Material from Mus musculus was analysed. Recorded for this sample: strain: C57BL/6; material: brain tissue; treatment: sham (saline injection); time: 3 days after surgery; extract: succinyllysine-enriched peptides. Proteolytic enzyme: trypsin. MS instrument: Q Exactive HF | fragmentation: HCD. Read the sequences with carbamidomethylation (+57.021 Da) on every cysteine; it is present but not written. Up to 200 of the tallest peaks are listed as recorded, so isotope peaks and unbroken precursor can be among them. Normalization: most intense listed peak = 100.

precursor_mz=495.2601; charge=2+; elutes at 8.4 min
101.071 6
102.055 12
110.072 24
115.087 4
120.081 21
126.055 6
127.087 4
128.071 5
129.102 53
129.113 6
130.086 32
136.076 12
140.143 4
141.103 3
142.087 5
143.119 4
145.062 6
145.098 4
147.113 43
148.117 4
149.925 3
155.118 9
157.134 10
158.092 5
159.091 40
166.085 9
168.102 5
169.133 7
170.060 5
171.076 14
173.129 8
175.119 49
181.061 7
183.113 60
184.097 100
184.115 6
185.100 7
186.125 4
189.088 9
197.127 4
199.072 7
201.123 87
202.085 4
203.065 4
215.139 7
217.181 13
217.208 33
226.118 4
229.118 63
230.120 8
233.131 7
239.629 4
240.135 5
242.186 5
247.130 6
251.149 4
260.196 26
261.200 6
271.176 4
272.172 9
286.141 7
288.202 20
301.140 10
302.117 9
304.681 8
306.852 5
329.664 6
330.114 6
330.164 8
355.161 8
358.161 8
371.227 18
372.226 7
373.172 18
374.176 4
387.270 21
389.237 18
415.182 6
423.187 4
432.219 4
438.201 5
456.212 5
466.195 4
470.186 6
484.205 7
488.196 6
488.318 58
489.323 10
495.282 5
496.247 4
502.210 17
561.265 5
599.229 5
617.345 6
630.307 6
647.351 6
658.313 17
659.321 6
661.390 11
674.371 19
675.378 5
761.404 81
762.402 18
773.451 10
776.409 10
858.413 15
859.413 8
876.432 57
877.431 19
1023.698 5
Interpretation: LDSGK[+100.0160]ELK, 0.99
Chemical formula: C42H72N10O17
Calculated monoisotopic mass: 988.5077 Da
Precursor mass error: -2.1 ppm
Explained intensity: 42%
Cleavages seen: 7 of 7
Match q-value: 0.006
Matched peaks: 147.113 is y1+; 260.196 is y2+; 389.237 is y3+; 617.345 is y4+; 674.371 is y5+; 761.404 is y6+; 876.432 is y7+; 229.118 is b2+; 373.172 is b4+; 301.140 is b5++; 129.102 is y1-H2O+; 130.086 is y1-NH3+; 242.186 is y2-H2O+; 371.227 is y3-H2O+; 858.413 is y7-H2O+; 355.161 is b4-H2O+; 201.123 is a2+; 415.182 is int. GK[+100.0160]E; 488.196 is int. DSGK[+100.0160]; 102.055 is imm(E); 148.117 is y1+ isotope; 230.120 is b2+ isotope; 261.200 is y2+ isotope; 374.176 is b4+ isotope; 675.378 is y5+ isotope; 762.402 is y6+ isotope; 859.413 is y7-H2O+ isotope; 877.431 is y7+ isotope